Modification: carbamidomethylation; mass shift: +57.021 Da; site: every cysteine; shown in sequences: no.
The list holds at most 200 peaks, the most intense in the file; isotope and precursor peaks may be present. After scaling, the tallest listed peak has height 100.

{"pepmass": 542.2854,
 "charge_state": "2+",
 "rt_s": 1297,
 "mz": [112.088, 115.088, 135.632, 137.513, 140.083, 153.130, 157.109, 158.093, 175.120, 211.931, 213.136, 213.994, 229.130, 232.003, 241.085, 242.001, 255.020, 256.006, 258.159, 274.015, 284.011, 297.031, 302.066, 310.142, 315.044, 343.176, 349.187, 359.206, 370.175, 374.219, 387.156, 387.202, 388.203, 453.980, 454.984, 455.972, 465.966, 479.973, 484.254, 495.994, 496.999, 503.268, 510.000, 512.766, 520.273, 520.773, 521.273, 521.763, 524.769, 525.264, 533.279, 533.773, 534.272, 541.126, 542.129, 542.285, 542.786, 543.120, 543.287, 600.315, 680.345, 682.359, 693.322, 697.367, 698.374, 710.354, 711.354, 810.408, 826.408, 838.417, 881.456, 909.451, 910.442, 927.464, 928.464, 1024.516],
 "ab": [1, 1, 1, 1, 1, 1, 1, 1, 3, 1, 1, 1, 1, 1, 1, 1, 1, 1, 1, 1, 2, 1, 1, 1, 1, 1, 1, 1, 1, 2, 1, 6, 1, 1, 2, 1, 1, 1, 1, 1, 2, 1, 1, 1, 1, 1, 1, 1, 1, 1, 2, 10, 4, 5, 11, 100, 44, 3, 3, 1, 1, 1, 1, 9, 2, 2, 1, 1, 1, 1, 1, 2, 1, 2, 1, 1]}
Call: RTEPPEQAR
Match confidence: 0.99
Modifications: none
Chemical formula: C44H74N16O16
Monoisotopic mass: 1082.5469 Da
Bonds covered: 7 of 8
From protein: Sterile alpha motif domain-containing protein 15 (SAMD15, Q9P1V8)
Location: 253-261
Residues whose order the peaks leave open: P5-E6
Matched peaks: prec²⁺ 542.285, prec²⁺ 13C 542.786, prec-NH3²⁺ 533.773, y6 697.367, b3 387.202, prec-NH3²⁺ 13C 534.272, y1 175.120, prec²⁺ 13C2 543.287, b6 710.354, y6 13C 698.374, prec-H2O²⁺ 533.279, y3 374.219, y8 927.464, b8 909.451, a8 881.456, b7 838.417, a3 359.206, y1-H2O 157.109, y8 13C 928.464, b4 484.254, y1-NH3 158.093, b3-NH3 370.175, a6 682.359, b3 13C 388.203, b2 258.159, y6²⁺ 349.187, imm. R-NH3 112.088, y8-NH3 910.442, y6-NH3 680.345, y7 826.408, b6-NH3 693.322, y2-NH3 229.130, y5 600.315, b6 13C 711.354

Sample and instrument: The specimen is from Homo sapiens. Digestion enzyme: trypsin. How were the ions fragmented? By HCD.